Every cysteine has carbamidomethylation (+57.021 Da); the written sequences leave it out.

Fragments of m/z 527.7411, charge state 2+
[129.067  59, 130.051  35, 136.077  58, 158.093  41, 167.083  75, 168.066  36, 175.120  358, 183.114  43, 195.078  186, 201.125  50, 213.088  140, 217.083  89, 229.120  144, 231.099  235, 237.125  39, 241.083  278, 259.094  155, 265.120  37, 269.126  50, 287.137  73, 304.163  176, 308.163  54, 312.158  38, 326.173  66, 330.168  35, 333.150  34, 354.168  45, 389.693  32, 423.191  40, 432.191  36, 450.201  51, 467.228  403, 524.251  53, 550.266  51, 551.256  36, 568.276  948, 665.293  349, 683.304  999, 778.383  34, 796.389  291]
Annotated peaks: 175.120 [y1 +R], 304.163 [y2 +E], 467.228 [y3 +Y], 568.276 [y4 +T], 683.304 [y5 +D], 796.389 [y6 +I], 259.094 [b2 +EE], 158.093 [y1-NH3], 287.137 [y2-NH3], 450.201 [y3-NH3], 550.266 [y4-H2O], 665.293 [y5-H2O], 333.150 [y5-H2O²⁺], 778.383 [y6-H2O], 389.693 [y6-H2O²⁺], 241.083 [b2-H2O], 354.168 [b3-H2O], 231.099 [a2], 201.125 [int ID-CO], 217.083 [int DT], 229.120 [int ID], 237.125 [int TY-CO], 265.120 [int TY], 312.158 [int IDT-H2O], 330.168 [int IDT], 136.077 [immonium Y]
Likeliest peptide: EEIDTYER - very high, 99%
Theoretical neutral mass: 1053.4615 Da; Error: +5.9 ppm; Protein: Enhancer of mRNA-decapping protein 3 (EDC3, Q96F86); Taxon: Homo sapiens; Order not fixed by the main ion series: none

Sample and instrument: The sample originates from Homo sapiens. Fragmented using HCD.